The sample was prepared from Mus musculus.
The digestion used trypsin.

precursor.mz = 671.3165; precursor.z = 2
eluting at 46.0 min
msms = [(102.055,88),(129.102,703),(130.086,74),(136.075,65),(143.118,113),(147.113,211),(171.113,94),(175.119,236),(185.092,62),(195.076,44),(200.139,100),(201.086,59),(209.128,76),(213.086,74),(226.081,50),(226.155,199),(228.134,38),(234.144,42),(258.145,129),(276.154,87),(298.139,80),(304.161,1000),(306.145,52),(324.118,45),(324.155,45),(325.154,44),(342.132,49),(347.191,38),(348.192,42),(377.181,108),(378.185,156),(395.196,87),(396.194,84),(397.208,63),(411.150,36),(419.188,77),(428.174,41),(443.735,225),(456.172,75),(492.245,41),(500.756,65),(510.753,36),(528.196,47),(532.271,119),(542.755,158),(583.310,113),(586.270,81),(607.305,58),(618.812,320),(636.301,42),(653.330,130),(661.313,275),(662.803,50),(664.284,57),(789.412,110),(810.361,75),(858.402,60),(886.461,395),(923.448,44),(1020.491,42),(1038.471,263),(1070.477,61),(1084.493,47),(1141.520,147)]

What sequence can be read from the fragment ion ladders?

For the precursor at m/z 671.3165 in charge state 2+, the neutral mass is 1340.618 Da.

Starting from water plus a proton (19.018), the y series reads from the C-terminus:
y1 175.119: +156.101 = R
y2 304.161: +129.042 = E
y3 419.188: +115.027 = D
y4 532.271: +113.083 = L/I
y5 661.313: +129.042 = E
y6 789.412: +128.099 = K
y7 886.461: +97.049 = P
The last y ion falls 455.16 short of MH+, which corresponds to a stretch that the mass alone does not identify

Beginning at a proton (1.007), read the b ions from the N-terminus:
b2 213.086: +212.079 = a mass that would fit D + P
b3 342.132: +129.046 = E
b4 456.172: +114.040 = N
b 810.361: +354.189 = a stretch that the mass alone does not identify
b 923.448: +113.087 = L/I
b 1038.471: +115.023 = D
Delta (MH+ - H2O - last b): 285.14 = a mass that would fit E + R, or V + W

The steps fix [212.079]ENPKELDER, where a mass stands for residues that they leave open. L = Leu or Ile.

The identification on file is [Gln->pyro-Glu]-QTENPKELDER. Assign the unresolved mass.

The gap of 212.079 is [Gln->pyro-Glu]-QT, calculated 212.080.
Total: 1340.621 Da calculated, 1340.618 Da from the precursor.

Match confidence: firm
Peak labels: 102.06 -> immonium E; 175.12 -> y(1); 185.09 -> a(2); 195.08 -> b(2)-18; 213.09 -> b(2); 226.16 -> internal-PK; 258.15 -> internal-KE; 304.16 -> y(2); 324.12 -> b(3)-18; 342.13 -> b(3); 419.19 -> y(3); 428.17 -> a(4); 443.74 -> y(7)^2; 456.17 -> b(4); 492.25 -> y(8)-17^2; 500.76 -> y(8)^2; 532.27 -> y(4); 583.31 -> internal-PKELD; 661.31 -> y(5); 662.80 -> prec-17^2; 789.41 -> y(6); 810.36 -> b(7); 886.46 -> y(7); 923.45 -> b(8); 1038.47 -> b(9)